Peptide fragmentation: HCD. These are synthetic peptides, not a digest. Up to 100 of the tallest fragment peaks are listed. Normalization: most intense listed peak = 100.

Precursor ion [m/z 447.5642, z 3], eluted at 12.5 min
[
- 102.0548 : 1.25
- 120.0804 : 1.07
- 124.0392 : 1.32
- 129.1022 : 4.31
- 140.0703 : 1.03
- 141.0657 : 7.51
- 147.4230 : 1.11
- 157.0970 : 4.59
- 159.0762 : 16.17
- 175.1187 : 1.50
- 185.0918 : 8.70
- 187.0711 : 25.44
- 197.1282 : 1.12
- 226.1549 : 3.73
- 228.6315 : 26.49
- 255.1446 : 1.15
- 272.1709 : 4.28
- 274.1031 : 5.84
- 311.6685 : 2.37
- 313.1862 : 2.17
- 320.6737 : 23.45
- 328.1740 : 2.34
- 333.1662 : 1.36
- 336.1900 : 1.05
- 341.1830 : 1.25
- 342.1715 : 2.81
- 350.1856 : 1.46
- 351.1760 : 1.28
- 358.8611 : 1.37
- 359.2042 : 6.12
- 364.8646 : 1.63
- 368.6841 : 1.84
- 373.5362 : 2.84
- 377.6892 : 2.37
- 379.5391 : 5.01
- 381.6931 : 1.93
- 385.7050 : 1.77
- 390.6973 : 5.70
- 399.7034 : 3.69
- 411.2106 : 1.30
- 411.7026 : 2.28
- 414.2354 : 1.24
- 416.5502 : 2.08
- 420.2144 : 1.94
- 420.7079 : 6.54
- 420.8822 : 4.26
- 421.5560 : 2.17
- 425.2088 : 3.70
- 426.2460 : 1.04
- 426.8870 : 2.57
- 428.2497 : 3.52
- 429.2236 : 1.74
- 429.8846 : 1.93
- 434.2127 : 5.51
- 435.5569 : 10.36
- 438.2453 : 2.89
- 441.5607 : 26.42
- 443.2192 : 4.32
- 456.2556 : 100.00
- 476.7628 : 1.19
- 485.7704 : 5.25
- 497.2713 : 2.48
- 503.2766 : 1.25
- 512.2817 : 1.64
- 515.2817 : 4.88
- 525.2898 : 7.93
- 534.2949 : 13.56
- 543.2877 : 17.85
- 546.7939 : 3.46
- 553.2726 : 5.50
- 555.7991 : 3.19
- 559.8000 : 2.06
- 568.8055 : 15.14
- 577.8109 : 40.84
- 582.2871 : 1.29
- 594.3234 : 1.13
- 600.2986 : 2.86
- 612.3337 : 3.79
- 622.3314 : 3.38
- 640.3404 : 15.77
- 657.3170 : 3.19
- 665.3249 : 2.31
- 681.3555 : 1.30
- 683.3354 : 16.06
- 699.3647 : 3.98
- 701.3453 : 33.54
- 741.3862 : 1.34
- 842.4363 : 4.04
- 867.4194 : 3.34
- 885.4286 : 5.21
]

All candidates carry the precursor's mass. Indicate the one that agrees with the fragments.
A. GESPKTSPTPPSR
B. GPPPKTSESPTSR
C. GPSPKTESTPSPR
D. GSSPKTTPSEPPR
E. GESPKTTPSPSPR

Choice E (GESPKTTPSPSPR).

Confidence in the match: 99%
Assigned peaks: 102.05 [imm(E)]; 157.10 [SP-CO internal]; 159.08 [a2]; 175.12 [y1]; 185.09 [SP internal]; 187.07 [b2]; 226.15 [PK internal]; 228.63 [y4^2]; 255.14 [y2-NH3]; 272.17 [y2]; 274.10 [b3]; 311.67 [y6-H2O^2]; 313.19 [SPK internal]; 320.67 [y6^2]; 351.18 [b7^2]; 359.20 [y3]; 390.70 [b8-H2O^2]; 399.70 [b8^2]; 414.24 [SPKT internal]; 428.25 [PKTT internal]; 434.21 [b9-H2O^2]; 438.25 [y4-H2O]; 441.56 [precursor-H2O^3]; 443.22 [b9^2]; 456.26 [y4]; 476.76 [y9-H2O^2]; 485.77 [y9^2]; 525.29 [y10-H2O^2]; 534.29 [y10^2]; 543.29 [y5]; 568.81 [y11-H2O^2]; 577.81 [y11^2]; 582.29 [b6-H2O]; 600.30 [b6]; 612.33 [PKTTPS internal]; 622.33 [y6-H2O]; 640.34 [y6]; 683.34 [b7-H2O]; 701.35 [b7]; 741.39 [y7]; 842.44 [y8]; 867.42 [b9-H2O]; 885.43 [b9]